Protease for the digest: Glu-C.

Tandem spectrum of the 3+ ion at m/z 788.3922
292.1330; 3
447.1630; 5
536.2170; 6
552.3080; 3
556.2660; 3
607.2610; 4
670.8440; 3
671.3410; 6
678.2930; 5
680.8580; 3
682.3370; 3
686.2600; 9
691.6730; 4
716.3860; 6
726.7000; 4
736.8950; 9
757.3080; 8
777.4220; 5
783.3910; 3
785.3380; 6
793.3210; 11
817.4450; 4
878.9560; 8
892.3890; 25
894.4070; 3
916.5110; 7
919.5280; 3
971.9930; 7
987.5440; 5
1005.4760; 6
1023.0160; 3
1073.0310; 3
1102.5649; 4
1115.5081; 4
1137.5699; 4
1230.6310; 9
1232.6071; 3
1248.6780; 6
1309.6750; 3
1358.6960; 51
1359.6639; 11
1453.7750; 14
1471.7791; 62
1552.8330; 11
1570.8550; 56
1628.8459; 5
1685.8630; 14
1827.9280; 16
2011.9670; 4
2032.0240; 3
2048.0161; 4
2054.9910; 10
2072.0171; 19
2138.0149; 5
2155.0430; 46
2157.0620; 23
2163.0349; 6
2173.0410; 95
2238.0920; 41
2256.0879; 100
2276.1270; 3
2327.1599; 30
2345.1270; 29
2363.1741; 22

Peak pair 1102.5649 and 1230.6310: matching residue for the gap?
Peak-to-peak difference 128.0661; matches glutamine (Q), residue mass 128.0586.

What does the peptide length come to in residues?
Residues: 22.

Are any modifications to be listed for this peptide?
The answer is no.

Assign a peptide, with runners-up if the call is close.
#1 TVDPKLYVADQQLVDAADETTA (confident, 99%)

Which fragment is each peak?
536.2170 y5, 607.2610 y6, 670.8440 b12-H2O 2+, 671.3410 b12-NH3 2+, 678.2930 y7, 777.4220 b14-NH3 2+, 793.3210 y8, 817.4450 b7, 878.9560 b16 2+, 892.3890 y9, 916.5110 b8, 971.9930 b18 2+, 987.5440 b9, 1005.4760 y10, 1073.0310 y20-H2O 2+, 1102.5649 b10, 1115.5081 y11-H2O, 1137.5699 b21 2+, 1230.6310 b11, 1358.6960 b12, 1453.7750 b13-H2O, 1471.7791 b13, 1552.8330 b14-H2O, 1570.8550 b14, 1685.8630 b15, 1827.9280 b17, 2048.0161 y19, 2054.9910 b19-NH3, 2072.0171 b19, 2155.0430 b20-H2O, 2163.0349 y20, 2173.0410 b20, 2256.0879 b21-H2O

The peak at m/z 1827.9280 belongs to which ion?
Assignment for m/z 1827.9280: b17, i.e. the first 17 residues (TVDPKLYVADQQLVDAA), charge 1+.

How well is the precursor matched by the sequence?
m/z calculated: 788.3919. Resulting error: +0.3 ppm.